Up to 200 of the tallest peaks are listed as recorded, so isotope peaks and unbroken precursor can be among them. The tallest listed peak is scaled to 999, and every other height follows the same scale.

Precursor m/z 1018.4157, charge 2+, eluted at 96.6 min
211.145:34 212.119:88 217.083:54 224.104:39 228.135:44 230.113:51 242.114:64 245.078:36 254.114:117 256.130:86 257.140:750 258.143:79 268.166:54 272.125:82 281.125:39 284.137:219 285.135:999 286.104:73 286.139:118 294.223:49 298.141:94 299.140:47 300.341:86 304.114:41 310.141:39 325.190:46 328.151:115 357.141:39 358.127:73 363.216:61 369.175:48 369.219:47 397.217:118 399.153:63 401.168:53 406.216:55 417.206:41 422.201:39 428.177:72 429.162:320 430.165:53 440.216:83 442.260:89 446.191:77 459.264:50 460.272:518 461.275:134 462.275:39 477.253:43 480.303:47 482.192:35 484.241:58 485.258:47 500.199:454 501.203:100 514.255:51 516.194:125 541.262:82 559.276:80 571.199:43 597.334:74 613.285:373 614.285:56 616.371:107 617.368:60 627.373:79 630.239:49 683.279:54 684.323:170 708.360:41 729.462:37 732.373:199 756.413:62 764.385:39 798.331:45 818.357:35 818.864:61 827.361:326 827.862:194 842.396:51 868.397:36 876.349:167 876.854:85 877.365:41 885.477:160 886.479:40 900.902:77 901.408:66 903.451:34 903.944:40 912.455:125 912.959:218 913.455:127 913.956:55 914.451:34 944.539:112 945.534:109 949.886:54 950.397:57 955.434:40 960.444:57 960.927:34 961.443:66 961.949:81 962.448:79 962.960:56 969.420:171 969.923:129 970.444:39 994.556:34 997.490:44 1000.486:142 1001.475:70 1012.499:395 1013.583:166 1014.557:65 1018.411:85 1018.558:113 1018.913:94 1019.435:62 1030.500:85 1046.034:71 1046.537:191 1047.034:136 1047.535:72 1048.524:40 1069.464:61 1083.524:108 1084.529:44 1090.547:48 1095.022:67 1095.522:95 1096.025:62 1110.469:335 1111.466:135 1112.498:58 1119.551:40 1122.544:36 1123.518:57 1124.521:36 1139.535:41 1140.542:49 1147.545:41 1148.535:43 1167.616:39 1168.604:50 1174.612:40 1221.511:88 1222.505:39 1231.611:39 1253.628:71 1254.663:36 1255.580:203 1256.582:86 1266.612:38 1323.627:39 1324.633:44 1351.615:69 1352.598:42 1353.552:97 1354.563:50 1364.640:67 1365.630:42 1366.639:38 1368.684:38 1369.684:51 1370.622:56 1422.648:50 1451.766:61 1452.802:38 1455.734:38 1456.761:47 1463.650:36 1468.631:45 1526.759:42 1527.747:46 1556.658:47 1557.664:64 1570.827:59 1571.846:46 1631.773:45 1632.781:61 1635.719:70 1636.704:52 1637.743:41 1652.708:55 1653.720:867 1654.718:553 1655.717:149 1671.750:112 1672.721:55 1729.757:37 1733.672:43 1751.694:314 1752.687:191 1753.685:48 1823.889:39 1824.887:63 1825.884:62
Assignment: HFPGEDGDT[+79.9663]DEEFWIR[+6.0201] [secure]
Mods: phosphorylation on T9 and a heavy SILAC label on R16
Calculated monoisotopic mass: 2034.8092 Da
Error: +3.7 ppm
Share of listed intensity explained: 35%
Cleavages seen: 8 of 15
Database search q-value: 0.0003
Taxon: Homo sapiens
Observed mass: 2034.817 Da
Fragment assignments: 285.135 b2 | 1653.720 y14-H3PO4 | 257.140 a2 | 1654.718 y14-H3PO4 isotope | 827.361 y14-H3PO4^2+ | 1751.694 y14 | 1255.580 y10-H3PO4 | 827.862 y14-H3PO4^2+ isotope | 1752.687 y14 isotope | 969.420 p-H3PO4^2+ | 876.349 y14^2+ | 1655.717 y14-H3PO4 2nd isotope | 1000.486 y7 | 969.923 p-H3PO4^2+ isotope | 286.139 b2 isotope | 1083.524 y8-H3PO4 | 1353.552 y10 | 1018.913 p^2+ isotope | 1256.582 y10-H3PO4 isotope | 876.854 y14^2+ isotope | 1018.411 p^2+ | 258.143 a2 isotope | 627.373 y4 | 900.902 y15-H3PO4^2+ | 901.408 y15-H3PO4^2+ isotope | 1557.664 y13-H3PO4 isotope | 399.153 internal PGED | 756.413 y5 | 683.279 b6 | 949.886 y15^2+ | 1354.563 y10 isotope | 294.223 y2 | 1753.685 y14 2nd isotope | 1556.658 y13-H3PO4 | 480.303 y3 | 1084.529 y8-H3PO4 isotope | 571.199 internal PGEDGD | 1733.672 y14-H2O

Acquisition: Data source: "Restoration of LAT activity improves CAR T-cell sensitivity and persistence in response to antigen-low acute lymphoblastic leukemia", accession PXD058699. Organism of origin: Homo sapiens. The protease used was trypsin. The measurements used Q Exactive HF-X as the mass spectrometer and HCD for fragmentation.